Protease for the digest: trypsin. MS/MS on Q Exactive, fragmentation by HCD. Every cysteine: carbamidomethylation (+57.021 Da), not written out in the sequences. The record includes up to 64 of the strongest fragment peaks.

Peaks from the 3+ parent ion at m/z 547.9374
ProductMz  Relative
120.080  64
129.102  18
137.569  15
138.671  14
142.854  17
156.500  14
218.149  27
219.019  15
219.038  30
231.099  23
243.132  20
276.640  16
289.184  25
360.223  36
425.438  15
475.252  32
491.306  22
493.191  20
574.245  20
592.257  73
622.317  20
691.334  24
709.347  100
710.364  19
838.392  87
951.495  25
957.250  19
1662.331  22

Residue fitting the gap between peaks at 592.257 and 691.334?
Observed difference: 99.077. Matching residue: valine (V). Residue mass: 99.068.

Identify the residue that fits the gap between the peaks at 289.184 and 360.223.
Subtraction gives 71.039, which matches the residue mass of alanine (A) (71.037).

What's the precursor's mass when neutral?
1640.790 Da; that is (m/z − 1.00728) times 3.

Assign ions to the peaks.
218.149 y2 +AK | 289.184 y3 +A | 360.223 y4 +A | 475.252 y5 +D | 622.317 y6 +F | 709.347 y7 +S | 838.392 y8 +E | 951.495 y9 +L | 231.099 b2 +TE | 493.191 b4 +FD | 592.257 b5 +V | 691.334 b6 +V | 129.102 y1-H2O | 574.245 b5-H2O | 243.132 int LE | 120.080 imm F

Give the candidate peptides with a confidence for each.
TEFDVVLESFDAAAK (firm)

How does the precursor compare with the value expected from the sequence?
Taking 547.9384 as the calculated m/z, the error equals -1.8 ppm.

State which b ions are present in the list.
b2, b4, b5 and b6.

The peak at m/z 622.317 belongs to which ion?
The ion observed at m/z 622.317 is y6. It represents the last 6 residues (FDAAAK), charge 1+.

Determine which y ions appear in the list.
y2, y3, y4, y5, y6, y7, y8 and y9.